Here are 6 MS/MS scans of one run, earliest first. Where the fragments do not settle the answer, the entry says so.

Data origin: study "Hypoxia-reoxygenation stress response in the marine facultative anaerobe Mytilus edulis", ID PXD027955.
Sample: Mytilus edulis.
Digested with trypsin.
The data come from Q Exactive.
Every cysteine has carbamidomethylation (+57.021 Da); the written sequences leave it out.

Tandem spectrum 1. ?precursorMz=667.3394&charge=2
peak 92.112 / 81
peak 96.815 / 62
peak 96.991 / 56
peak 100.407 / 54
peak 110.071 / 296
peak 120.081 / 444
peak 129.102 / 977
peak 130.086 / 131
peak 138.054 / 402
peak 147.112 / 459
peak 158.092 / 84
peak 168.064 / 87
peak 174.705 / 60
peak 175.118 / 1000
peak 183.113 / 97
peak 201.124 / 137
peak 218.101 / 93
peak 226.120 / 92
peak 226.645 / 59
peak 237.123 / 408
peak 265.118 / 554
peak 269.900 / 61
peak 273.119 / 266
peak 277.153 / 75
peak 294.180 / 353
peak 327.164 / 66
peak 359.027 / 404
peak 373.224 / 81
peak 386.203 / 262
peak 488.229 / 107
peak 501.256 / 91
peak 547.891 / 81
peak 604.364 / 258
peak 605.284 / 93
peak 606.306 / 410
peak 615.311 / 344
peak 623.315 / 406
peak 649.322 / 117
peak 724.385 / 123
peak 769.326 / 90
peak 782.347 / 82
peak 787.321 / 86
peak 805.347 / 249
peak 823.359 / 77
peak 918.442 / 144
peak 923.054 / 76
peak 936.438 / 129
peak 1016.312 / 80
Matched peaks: -
Possible identities: unidentified
Neutral mass: 1332.664 Da

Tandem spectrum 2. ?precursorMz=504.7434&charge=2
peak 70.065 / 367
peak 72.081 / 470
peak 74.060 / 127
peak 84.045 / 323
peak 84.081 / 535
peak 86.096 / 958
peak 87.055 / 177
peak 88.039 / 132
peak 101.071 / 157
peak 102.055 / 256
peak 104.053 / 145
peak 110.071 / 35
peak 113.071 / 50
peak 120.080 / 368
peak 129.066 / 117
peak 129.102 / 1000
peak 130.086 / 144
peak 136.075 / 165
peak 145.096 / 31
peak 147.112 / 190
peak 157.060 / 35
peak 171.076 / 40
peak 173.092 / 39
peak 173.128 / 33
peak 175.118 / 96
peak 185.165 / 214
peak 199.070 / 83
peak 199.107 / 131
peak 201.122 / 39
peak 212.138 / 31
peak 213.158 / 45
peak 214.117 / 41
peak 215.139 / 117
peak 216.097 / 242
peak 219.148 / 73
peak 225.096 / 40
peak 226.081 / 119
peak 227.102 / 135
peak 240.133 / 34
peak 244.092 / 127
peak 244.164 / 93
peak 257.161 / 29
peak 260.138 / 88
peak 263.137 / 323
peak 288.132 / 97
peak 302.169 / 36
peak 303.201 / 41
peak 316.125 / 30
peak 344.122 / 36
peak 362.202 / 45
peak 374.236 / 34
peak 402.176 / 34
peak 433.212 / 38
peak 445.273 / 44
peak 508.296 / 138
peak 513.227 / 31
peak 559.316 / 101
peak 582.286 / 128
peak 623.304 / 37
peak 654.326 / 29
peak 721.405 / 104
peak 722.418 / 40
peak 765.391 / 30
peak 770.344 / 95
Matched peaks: -
Possible identities: no peptide assigned
Neutral mass: 1007.472 Da

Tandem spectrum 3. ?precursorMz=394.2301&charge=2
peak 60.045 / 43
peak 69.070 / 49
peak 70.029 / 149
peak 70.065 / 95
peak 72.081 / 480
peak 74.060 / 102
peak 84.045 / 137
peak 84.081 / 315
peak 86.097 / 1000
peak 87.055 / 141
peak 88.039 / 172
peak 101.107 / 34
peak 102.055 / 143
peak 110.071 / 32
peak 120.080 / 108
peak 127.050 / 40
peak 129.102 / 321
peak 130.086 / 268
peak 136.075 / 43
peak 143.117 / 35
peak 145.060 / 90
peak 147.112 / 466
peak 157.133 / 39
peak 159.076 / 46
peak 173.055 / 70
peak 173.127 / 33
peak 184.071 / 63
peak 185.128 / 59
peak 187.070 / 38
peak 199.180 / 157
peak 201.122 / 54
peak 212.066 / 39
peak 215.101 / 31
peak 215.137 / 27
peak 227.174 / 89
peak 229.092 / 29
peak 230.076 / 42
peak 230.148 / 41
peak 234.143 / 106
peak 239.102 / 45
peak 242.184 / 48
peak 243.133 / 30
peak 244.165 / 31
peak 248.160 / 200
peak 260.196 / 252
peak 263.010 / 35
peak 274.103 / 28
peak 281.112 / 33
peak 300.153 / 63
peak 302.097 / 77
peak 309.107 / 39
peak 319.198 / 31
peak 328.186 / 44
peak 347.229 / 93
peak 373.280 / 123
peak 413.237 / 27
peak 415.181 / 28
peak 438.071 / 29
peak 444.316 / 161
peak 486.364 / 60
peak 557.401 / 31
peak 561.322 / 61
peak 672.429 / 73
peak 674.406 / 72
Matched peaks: 147.112 = y1 | 260.196 = y2 | 373.280 = y3 | 486.364 = y4 | 672.429 = y6 | 173.055 = b2 | 302.097 = b3 | 415.181 = b4 | 129.102 = y1-H2O | 130.086 = y1-NH3 | 242.184 = y2-H2O | 88.039 = a1 | 145.060 = a2 | 274.103 = a3 | 300.153 = internal-GEI | 413.237 = internal-GEIL | 84.045 = E-H2O immonium | 84.081 = K-NH3 immonium | 86.097 = L/I immonium | 101.107 = K immonium | 102.055 = E immonium
Possible identities:
1. DGEILLK, very likely, 90%
Molecular formula: C35H62N8O12 | Precursor mass error: -3.9 ppm | Neutral mass: 786.446 Da

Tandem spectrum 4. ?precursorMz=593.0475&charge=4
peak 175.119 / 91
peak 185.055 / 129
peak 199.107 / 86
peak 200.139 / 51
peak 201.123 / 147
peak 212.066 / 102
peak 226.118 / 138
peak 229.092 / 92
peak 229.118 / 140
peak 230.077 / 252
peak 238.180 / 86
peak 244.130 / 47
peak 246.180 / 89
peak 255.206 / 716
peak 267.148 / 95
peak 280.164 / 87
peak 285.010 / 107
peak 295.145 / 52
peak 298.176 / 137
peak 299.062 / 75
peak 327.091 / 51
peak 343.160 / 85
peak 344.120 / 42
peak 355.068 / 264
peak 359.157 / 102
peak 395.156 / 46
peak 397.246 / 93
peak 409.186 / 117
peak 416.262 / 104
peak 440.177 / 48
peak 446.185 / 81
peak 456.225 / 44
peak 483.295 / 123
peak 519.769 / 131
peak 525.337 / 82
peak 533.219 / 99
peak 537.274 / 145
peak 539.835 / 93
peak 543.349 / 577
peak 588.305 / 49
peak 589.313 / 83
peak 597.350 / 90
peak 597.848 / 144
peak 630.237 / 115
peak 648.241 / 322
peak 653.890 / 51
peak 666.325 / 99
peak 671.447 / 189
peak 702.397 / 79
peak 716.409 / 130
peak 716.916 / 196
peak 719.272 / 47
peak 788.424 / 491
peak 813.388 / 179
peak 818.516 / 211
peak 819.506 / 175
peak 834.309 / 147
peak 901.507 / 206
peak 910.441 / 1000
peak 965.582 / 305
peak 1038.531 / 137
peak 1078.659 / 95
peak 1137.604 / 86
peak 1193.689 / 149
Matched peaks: -
Possible identities: no reliable match
Neutral mass: 2368.161 Da

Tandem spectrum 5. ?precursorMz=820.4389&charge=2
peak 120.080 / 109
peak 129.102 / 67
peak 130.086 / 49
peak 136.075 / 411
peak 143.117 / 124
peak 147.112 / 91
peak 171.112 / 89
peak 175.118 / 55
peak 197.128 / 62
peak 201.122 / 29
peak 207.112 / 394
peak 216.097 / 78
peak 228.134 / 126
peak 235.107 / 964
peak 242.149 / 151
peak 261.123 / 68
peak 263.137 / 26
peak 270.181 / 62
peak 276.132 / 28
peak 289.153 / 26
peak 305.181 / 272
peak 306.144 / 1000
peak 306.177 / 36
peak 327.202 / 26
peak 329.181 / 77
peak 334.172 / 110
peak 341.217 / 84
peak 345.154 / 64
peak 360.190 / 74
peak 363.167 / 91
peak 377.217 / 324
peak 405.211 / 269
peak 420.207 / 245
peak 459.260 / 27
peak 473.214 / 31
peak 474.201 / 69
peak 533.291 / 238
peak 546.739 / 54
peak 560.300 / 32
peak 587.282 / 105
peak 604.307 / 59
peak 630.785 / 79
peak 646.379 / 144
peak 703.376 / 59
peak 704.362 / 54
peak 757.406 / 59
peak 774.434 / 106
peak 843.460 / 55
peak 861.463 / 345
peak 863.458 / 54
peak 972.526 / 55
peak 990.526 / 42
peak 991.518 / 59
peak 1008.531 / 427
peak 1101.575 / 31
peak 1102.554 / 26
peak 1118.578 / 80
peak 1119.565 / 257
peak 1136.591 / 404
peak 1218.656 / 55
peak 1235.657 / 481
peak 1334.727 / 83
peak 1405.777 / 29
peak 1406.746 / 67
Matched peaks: -
Possible identities: unassigned
Neutral mass: 1638.863 Da

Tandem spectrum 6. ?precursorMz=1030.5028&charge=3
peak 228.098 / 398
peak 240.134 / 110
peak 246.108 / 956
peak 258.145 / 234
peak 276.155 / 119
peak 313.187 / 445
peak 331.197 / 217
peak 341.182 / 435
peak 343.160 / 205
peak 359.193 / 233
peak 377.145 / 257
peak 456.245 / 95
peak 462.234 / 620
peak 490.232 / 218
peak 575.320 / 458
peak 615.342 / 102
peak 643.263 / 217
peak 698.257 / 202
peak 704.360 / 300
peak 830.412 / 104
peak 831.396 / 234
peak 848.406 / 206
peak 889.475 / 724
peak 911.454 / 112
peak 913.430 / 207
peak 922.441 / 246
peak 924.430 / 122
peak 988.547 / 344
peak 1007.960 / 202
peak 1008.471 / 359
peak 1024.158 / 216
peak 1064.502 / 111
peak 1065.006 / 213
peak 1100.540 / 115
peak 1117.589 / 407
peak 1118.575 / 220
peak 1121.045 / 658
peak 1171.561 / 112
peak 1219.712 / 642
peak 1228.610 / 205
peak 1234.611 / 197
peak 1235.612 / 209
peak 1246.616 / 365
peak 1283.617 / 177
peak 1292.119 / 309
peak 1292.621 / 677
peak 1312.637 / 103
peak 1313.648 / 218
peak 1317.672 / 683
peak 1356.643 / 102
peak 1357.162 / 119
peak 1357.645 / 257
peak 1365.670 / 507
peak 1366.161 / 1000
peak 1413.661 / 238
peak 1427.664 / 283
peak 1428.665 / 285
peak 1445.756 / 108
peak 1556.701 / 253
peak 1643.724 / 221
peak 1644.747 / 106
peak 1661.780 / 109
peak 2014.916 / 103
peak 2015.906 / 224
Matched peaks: -
Possible identities: no confident match
Neutral mass: 3088.487 Da